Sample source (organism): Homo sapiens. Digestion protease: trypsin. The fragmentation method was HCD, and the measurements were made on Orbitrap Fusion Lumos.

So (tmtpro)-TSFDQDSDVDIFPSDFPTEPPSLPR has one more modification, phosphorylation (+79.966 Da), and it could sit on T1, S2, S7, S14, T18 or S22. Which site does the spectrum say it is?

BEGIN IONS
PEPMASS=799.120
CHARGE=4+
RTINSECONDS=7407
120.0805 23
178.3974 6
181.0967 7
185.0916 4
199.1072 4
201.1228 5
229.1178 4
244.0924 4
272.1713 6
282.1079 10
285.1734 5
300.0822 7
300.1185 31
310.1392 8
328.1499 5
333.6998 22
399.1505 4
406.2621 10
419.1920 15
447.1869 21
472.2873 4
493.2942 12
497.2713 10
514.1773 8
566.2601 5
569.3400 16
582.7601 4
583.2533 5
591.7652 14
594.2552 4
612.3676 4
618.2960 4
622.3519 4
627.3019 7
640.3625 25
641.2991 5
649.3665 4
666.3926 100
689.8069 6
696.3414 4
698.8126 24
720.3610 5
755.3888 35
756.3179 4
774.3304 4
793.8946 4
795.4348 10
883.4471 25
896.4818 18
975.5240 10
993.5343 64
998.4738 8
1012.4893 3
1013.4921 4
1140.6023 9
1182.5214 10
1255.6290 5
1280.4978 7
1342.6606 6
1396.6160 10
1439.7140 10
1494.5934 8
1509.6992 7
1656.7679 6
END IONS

The residue carrying it is S7: (tmtpro)-TSFDQDS(ph)DVDIFPSDFPTEPPSLPR. Take b3 at 640.3625, b4 at 755.3888 and b5 at 883.4471: this evidence fits S7 and not S2. For b3 at 640.3625, b4 at 755.3888 and b5 at 883.4471, S7 gives a match and placement on T1 gives none. The signal assigned to b8 at 1280.4978, y13 at 1439.7140 and b10 at 1494.5934 is compatible with S7 and not with S14.

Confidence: almost certain, 99%
Interpreted peaks:
120.0805	imm(F)
181.0967	int. PT-H2O
185.0916	int. PS
199.1072	int. PT
201.1228	int. SL
229.1178	int. DI
244.0924	int. DQ
272.1713	y2
282.1079	int. PSD-H2O
285.1734	y5²⁺
300.1185	int. PSD
310.1392	int. PTE-H2O
328.1499	int. PTE
333.6998	y6²⁺
406.2621	b1
447.1869	int. FPSD
472.2873	y4
493.2942	b2
497.2713	y9²⁺
569.3400	y5
612.3676	a3
622.3519	b3-H2O
640.3625	b3
649.3665	y6-NH3
666.3926	y6
720.3610	y13²⁺
755.3888	b4
793.8946	y14²⁺
795.4348	y7
883.4471	b5
896.4818	y8
975.5240	y9-H2O
993.5343	y9
998.4738	b6
1140.6023	y10
1182.5214	b8-H3PO4
1255.6290	y11
1280.4978	b8
1342.6606	y12
1396.6160	b10-H3PO4
1439.7140	y13
1494.5934	b10
1509.6992	b11-H3PO4
1656.7679	b12-H3PO4